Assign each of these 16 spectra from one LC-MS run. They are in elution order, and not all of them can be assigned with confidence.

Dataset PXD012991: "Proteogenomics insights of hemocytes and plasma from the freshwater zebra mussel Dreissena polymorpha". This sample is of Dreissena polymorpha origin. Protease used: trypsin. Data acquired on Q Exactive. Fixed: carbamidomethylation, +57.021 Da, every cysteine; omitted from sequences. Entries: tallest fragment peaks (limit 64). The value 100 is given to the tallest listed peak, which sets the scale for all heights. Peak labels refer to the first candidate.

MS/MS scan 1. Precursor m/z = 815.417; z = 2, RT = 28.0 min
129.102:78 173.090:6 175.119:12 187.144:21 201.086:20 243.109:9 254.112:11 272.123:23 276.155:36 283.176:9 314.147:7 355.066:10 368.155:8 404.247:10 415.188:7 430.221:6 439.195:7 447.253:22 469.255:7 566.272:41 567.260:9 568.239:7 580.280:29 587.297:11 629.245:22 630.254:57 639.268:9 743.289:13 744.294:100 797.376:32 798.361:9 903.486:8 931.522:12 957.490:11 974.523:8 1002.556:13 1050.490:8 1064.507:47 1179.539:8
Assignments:
- 276.16: y(2)
- 447.25: y(3)
- 903.49: y(8)
- 974.52: y(9)
- 201.09: b(2)
- 272.12: b(3)
- 957.49: y(9)-NH3
- 254.11: b(3)-H2O
- 439.20: b(5)-H2O
- 568.24: b(6)-NH3
- 639.27: b(7)-NH3
- 173.09: a(2)
- 314.15: internal-ANQ
Peptide call: EAAANQAASNAAIK(+43.01)KE
Est. probability: 35%

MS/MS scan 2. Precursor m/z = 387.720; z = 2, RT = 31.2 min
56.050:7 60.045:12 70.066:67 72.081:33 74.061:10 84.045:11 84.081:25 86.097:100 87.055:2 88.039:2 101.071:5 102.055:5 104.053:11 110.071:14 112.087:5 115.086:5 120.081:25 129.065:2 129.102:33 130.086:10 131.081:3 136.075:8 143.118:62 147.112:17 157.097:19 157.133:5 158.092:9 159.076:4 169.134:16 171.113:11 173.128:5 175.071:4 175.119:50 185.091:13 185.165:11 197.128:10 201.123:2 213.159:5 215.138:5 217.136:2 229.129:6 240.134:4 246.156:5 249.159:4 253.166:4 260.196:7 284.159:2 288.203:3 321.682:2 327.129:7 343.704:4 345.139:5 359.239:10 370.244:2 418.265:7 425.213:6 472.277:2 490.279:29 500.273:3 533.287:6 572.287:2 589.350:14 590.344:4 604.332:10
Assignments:
- 175.12: y(1)
- 246.16: y(2)
- 359.24: y(3)
- 490.28: y(4)
- 589.35: y(5)
- 343.70: y(6)^2
- 185.09: b(2)
- 284.16: b(3)
- 158.09: y(1)-NH3
- 229.13: y(2)-NH3
- 60.05: a(1)
- 157.10: a(2)
- 169.13: internal-PV-CO
- 197.13: internal-PV
- 70.07: imm(P)
- 72.08: imm(V)
- 86.10: imm(L/I)
- 104.05: imm(M)
- 112.09: imm(R-NH3)
Peptide call: SPVMIAR with an M+1 precursor
Est. probability: 99%
Intensity explained: 52%; Residues the ladder does not order: none

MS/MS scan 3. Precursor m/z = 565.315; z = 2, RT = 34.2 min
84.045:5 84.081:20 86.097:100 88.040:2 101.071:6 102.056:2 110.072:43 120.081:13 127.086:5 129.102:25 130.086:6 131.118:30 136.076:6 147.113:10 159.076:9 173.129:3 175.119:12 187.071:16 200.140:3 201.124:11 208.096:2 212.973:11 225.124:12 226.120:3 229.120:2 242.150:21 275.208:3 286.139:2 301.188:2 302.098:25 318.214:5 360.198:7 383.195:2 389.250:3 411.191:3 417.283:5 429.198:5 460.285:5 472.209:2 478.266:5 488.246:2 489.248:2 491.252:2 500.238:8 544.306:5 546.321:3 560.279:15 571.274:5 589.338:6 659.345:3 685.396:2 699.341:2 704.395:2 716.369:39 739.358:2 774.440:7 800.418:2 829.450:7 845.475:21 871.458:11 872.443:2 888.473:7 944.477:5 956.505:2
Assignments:
- 147.11: y(1)
- 318.21: y(2)
- 389.25: y(3)
- 460.29: y(4)
- 589.34: y(5)
- 888.47: y(8)
- 242.15: b(2)
- 129.10: y(1)-H2O
- 130.09: y(1)-NH3
- 301.19: y(2)-NH3
- 685.40: y(6)-NH3
- 800.42: y(7)-NH3
- 871.46: y(8)-NH3
- 225.12: b(2)-NH3
- 411.19: b(4)-NH3
- 429.20: internal-ADIE
- 84.05: imm(E-H2O)
- 84.08: imm(K-NH3)
- 86.10: imm(L/I)
- 88.04: imm(D)
- 101.07: imm(Q)
- 102.06: imm(E)
Peptide call: IQADIEAAK(+43.01)K
Est. probability: 90%
Intensity explained: 42%; Residues the ladder does not order: I1-Q2, A3-I5

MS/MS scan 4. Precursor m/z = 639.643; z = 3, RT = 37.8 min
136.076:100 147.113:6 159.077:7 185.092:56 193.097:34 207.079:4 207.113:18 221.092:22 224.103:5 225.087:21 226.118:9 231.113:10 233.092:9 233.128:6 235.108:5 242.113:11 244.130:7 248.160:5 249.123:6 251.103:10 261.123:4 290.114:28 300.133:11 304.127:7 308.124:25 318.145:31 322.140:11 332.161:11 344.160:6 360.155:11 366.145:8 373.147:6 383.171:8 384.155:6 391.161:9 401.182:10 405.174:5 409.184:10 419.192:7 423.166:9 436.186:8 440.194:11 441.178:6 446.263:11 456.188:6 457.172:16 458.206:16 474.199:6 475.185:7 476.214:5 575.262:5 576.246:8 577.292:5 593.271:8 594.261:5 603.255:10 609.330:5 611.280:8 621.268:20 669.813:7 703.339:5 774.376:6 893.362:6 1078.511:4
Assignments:
- 147.11: y(1)
- 248.16: y(2)
- 446.26: y(4)
- 609.33: y(5)
- 1078.51: y(9)
- 669.81: y(11)^2
- 221.09: b(2)
- 577.29: b(5)
- 193.10: a(2)
- 308.12: a(3)
- 136.08: imm(Y)
Peptide call: GYDKLPYCTAHYPTTK with an M+2 precursor
Est. probability: 70%

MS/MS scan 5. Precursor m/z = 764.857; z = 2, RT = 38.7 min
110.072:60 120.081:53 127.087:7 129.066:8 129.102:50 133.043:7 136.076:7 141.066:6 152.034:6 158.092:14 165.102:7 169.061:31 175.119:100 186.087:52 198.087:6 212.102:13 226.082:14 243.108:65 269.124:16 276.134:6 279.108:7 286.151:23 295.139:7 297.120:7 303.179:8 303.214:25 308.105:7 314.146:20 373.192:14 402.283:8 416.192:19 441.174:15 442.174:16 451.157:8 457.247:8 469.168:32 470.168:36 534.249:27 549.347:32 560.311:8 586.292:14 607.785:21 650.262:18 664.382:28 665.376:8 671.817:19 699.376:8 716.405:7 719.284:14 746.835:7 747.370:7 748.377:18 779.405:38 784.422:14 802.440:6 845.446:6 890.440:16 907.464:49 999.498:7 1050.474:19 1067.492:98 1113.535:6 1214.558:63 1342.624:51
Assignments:
- 175.12: y(1)
- 303.21: y(2)
- 402.28: y(3)
- 549.35: y(4)
- 664.38: y(5)
- 779.41: y(6)
- 907.46: y(7)
- 1067.49: y(8)
- 534.25: y(8)^2
- 1214.56: y(9)
- 607.79: y(9)^2
- 1342.62: y(11)
- 671.82: y(11)^2
- 186.09: b(2)
- 243.11: b(3)
- 314.15: b(4)
- 890.44: y(7)-NH3
- 1050.47: y(8)-NH3
- 169.06: b(2)-NH3
- 226.08: b(3)-NH3
- 297.12: b(4)-NH3
- 158.09: a(2)
- 286.15: a(4)
- 129.07: internal-GA
- 276.13: internal-GAF
- 308.11: internal-FC
- 120.08: imm(F)
- 133.04: imm(C(cam))
Peptide call: GQGAFCQDDFVKR with an M+1 precursor
Est. probability: 99%
Intensity explained: 65%; Residues the ladder does not order: G1-Q2

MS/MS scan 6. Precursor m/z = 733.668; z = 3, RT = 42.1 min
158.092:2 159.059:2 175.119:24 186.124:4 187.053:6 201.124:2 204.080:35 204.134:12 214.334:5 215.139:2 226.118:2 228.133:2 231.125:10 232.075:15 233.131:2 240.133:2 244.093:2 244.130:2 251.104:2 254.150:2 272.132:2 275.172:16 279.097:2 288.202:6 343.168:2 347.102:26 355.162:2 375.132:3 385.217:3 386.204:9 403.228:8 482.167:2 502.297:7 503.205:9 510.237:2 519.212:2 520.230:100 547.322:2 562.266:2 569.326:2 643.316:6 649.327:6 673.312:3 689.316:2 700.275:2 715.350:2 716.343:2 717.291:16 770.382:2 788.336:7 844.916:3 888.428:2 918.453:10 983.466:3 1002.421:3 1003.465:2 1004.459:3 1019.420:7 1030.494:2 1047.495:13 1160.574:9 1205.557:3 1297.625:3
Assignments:
- 204.13: y(2)
- 275.17: y(3)
- 403.23: y(4)
- 502.30: y(5)
- 918.45: y(9)
- 1047.50: y(10)
- 1160.57: y(11)
- 1297.63: y(12)
- 649.33: y(12)^2
- 983.47: y(17)^2
- 232.08: b(2)
- 347.10: b(3)
- 519.21: b(8)^2
- 186.12: y(2)-H2O
- 385.22: y(4)-H2O
- 386.20: y(4)-NH3
- 204.08: a(2)
- 228.13: internal-VQ
- 244.13: internal-DK
- 251.10: internal-DY-CO
- 279.10: internal-DY
Peptide call: CADYFDKHIEADTEVQAGK with an M+2 precursor
Est. probability: 99%
Intensity explained: 42%; Residues the ladder does not order: C1-A2, Y4-K7, A11-E14, G18-K19

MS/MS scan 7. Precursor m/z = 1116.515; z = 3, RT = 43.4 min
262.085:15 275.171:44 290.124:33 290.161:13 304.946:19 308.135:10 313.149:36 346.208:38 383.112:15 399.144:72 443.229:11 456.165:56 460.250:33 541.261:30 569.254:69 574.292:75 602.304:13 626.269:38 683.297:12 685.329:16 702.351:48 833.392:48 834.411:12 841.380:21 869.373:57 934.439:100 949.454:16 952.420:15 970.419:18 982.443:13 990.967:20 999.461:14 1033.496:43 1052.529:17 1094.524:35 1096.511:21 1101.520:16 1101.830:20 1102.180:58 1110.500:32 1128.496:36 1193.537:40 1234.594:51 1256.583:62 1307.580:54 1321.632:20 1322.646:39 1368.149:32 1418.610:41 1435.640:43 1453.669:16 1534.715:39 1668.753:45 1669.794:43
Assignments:
- 834.41: b(7)
- 1110.50: parent-NH3^3
Peptide call: NVSYDVRLTVGHKPCSECEVN(+0.98)KHCVSDR with an M+1 precursor
Est. probability: 35%
Lower-ranked matches: NVSYDVRLTVGHKPCSECEVNKHCVSDR with an M+2 precursor (20%); N(+0.98)VSYDVRLTVGHKPCSECEVNKHCVSDR with an M+1 precursor (5%); VQKNYNVDKCDDELLTIDVNHEYHNDR with an M+1 precursor (5%)

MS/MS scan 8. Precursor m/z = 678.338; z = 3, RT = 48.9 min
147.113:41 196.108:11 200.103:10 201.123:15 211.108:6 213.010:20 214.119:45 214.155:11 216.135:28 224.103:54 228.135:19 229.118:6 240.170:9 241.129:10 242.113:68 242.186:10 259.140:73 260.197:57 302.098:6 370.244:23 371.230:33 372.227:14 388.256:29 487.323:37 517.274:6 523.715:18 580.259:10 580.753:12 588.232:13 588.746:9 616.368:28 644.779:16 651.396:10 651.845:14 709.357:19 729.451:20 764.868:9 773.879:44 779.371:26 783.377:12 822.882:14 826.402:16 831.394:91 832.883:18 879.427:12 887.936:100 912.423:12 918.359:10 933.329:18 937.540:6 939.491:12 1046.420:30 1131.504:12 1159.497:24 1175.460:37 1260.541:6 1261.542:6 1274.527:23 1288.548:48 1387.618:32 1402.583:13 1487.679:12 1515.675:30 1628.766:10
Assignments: none made
Peptide call: no confident match

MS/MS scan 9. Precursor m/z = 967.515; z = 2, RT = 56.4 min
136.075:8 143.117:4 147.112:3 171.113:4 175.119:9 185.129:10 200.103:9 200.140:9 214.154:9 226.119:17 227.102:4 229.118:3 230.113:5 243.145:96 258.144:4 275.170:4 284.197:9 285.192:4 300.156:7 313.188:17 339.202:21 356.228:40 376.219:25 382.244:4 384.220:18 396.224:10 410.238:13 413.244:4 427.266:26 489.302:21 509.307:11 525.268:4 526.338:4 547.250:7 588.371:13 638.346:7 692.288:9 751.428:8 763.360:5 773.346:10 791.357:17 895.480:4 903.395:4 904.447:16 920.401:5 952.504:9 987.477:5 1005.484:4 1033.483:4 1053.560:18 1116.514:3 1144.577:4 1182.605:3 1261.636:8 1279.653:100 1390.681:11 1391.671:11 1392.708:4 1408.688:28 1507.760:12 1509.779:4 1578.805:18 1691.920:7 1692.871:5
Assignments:
- 147.11: y(1)
- 275.17: y(2)
- 376.22: y(3)
- 489.30: y(4)
- 588.37: y(5)
- 751.43: y(6)
- 895.48: y(8)
- 952.50: y(9)
- 1053.56: y(10)
- 1182.61: y(11)
- 1279.65: y(12)
- 1408.69: y(13)
- 1507.76: y(14)
- 1578.81: y(15)
- 243.15: b(2)
- 356.23: b(3)
- 427.27: b(4)
- 526.34: b(5)
- 258.14: y(2)-NH3
- 1261.64: y(12)-H2O
- 1390.68: y(13)-H2O
- 1391.67: y(13)-NH3
- 226.12: b(2)-NH3
- 339.20: b(3)-NH3
- 410.24: b(4)-NH3
- 509.31: b(5)-NH3
- 638.35: b(6)-NH3
- 143.12: internal-AV-CO
- 171.11: internal-AV
- 185.13: internal-IA
- 227.10: internal-EP
- 229.12: internal-VE
- 230.11: internal-TQ
- 284.20: internal-IAV
- 285.19: internal-K(+43.01)I
- 300.16: internal-AVE
- 136.08: imm(Y)
Peptide call: AK(+43.01)IAVEPETGGSYVITQK
Est. probability: 90%
Intensity explained: 74%; Residues the ladder does not order: A1-K2, G11-S12

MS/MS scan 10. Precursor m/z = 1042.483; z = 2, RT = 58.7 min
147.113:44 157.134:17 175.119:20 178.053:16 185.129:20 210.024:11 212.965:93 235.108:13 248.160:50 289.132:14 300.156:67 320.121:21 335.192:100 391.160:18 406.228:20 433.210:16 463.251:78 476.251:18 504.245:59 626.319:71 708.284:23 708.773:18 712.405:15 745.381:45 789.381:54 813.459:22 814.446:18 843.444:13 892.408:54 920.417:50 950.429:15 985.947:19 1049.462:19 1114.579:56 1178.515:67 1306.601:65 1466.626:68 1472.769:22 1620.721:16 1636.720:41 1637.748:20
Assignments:
- 147.11: y(1)
- 248.16: y(2)
- 335.19: y(3)
- 406.23: y(4)
- 463.25: y(5)
- 626.32: y(6)
- 789.38: y(7)
- 920.42: y(8)
- 1049.46: y(9)
- 1178.52: y(10)
- 1306.60: y(11)
- 1466.63: y(12)
- 1636.72: y(14)
- 892.41: y(15)^2
- 185.13: b(2)
- 300.16: b(3)
- 504.25: b(5)
- 1620.72: b(13)
- 157.13: a(2)
- 476.25: a(5)
- 289.13: internal-CK
- 391.16: internal-ADFG
- 433.21: internal-DFGL
Peptide call: IADFGLCKEEMYYGASTK with an M+1 precursor
Est. probability: 99%
Intensity explained: 69%; Residues the ladder does not order: I1-A2

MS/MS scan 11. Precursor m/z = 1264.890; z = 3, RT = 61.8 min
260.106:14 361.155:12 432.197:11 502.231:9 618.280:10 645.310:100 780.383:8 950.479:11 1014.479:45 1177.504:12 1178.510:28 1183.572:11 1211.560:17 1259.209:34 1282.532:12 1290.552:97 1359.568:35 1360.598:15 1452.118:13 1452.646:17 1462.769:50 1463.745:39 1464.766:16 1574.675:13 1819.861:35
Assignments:
- 645.31: y(5)
- 1177.50: y(19)^2
- 1290.55: y(21)^2
- 1452.12: y(23)^2
- 260.11: b(2)
- 361.16: b(3)
- 1211.56: b(10)
- 1183.57: a(10)
Peptide call: CVTALNQTWHPEHFFCAQCGRPFGEDGFHER with an M+2 precursor
Est. probability: 60%

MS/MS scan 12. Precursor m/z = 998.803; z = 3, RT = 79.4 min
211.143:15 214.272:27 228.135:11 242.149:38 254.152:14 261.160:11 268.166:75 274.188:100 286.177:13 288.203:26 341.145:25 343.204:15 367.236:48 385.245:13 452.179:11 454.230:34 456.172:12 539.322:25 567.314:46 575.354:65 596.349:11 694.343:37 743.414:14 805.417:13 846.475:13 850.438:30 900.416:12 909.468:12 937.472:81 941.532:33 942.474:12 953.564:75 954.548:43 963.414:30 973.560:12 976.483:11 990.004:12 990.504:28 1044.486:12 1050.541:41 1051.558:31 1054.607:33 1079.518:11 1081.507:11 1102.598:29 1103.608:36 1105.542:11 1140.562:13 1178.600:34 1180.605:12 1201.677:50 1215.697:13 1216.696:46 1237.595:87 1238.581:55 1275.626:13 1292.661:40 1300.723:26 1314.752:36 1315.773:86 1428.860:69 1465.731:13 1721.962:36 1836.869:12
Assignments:
- 694.34: y(4)
- 850.44: y(6)
- 937.47: y(7)
- 1050.54: y(8)
- 1178.60: y(9)
- 1292.66: y(10)
- 1836.87: y(15)
- 1275.63: y(10)-NH3
- 963.41: b(17)-H2O^2
Peptide call: KFSFGSMCVLGEDDKNQISGVWFWR with an M+1 precursor
Est. probability: 90%
Intensity explained: 16%; Residues the ladder does not order: K1-L10, G11-K15, G20-V21, W22-R25

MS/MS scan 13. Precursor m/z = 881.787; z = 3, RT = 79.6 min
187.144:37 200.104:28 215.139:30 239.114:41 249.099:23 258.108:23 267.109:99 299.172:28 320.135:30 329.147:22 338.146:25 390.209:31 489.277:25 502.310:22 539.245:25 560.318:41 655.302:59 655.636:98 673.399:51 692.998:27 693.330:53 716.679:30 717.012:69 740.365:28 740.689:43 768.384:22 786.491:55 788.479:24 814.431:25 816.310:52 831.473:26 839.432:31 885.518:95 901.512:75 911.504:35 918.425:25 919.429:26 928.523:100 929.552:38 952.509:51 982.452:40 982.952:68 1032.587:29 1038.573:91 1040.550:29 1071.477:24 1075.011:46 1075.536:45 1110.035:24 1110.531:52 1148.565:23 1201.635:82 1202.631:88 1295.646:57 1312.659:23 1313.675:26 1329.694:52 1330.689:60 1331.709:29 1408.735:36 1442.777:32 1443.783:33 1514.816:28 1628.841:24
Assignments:
- 502.31: y(4)
- 831.47: y(7)
- 928.52: y(8)
- 215.14: b(2)
- 768.38: b(7)
- 839.43: b(8)
- 952.51: b(9)
- 1295.65: b(12)
- 1408.74: b(13)
- 814.43: y(7)-NH3
- 911.50: y(8)-NH3
- 1330.69: y(11)-H2O
- 187.14: a(2)
Peptide call: TLTSVHEAILDDLCFPSEIVGK(+43.01)R
Est. probability: 40%

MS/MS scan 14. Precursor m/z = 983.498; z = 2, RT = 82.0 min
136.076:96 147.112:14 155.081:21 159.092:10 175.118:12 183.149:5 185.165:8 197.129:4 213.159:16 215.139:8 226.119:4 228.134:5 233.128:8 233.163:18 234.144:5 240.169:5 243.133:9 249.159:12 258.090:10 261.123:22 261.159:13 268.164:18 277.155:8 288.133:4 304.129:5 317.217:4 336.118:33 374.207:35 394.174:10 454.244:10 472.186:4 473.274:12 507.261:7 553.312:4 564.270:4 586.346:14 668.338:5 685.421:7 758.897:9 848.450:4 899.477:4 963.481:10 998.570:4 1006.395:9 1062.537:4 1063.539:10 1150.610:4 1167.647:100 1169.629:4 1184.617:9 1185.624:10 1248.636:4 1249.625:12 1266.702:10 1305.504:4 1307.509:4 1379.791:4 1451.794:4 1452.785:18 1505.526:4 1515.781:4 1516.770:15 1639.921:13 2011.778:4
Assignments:
- 147.11: y(1)
- 317.22: y(3)
- 848.45: y(8)
- 963.48: y(9)
- 1062.54: y(10)
- 1515.78: y(14)
- 336.12: b(3)
- 899.48: y(9)-CH4SO
- 268.16: internal-IPG
- 374.21: internal-YIP
- 454.24: internal-PGIW
- 553.31: internal-PGIWV
- 668.34: internal-PGIWVD
- 136.08: imm(Y)
- 159.09: imm(W)
- 1063.54: y(10)+i
Peptide call: GDYIPGIWVDGM(+15.99)DVLAVK with an M+2 precursor
Est. probability: 85%
Intensity explained: 34%; Residues the ladder does not order: G1-Y3, P5-W8, G11-L15, A16-V17

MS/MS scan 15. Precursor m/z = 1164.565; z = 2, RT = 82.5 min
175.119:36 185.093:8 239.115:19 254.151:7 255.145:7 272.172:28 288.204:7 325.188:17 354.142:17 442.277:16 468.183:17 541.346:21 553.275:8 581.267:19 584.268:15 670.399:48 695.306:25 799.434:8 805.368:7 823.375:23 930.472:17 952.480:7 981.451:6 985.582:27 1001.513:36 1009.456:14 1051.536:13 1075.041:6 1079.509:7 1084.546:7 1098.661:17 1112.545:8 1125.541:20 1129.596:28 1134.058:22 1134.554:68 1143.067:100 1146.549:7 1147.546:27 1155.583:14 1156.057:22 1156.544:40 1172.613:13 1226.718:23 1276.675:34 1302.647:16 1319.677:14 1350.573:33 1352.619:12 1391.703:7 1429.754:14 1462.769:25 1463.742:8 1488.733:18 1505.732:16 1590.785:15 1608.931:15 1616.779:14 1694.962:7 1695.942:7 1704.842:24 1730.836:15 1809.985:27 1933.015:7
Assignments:
- 175.12: y(1)
- 272.17: y(2)
- 442.28: y(4)
- 541.35: y(5)
- 670.40: y(6)
- 799.43: y(7)
- 930.47: y(8)
- 1001.51: y(9)
- 1172.61: y(10)
- 1319.68: y(11)
- 239.12: b(2)
- 354.14: b(3)
- 468.18: b(4)
- 581.27: b(5)
- 695.31: b(6)
- 823.38: b(7)
- 1009.46: b(8)
- 255.15: y(2)-NH3
- 1155.58: y(10)-NH3
- 1302.65: y(11)-NH3
- 1488.73: y(12)-NH3
- 1616.78: y(13)-NH3
- 1730.84: y(14)-NH3
- 805.37: b(7)-H2O
- 553.28: a(5)
- 981.45: a(8)
- 1156.06: parent-NH3^2
Peptide call: HTDNLNQWFK(+43.01)AMEEVGLPR
Est. probability: 90%
Intensity explained: 41%; Residues the ladder does not order: H1-T2, G16-L17

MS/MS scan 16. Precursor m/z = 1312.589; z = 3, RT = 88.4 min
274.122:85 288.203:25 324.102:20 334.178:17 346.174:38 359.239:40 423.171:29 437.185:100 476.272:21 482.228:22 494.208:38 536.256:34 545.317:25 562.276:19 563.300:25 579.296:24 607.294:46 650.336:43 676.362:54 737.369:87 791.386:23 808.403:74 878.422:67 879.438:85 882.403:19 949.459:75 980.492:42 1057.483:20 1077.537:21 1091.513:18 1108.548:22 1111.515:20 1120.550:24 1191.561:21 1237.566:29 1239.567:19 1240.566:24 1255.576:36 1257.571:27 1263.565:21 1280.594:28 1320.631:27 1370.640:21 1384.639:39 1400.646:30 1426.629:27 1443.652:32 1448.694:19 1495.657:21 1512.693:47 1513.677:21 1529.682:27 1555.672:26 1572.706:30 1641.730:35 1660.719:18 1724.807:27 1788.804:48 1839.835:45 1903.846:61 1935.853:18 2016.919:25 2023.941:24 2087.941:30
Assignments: none made
Peptide call: unidentified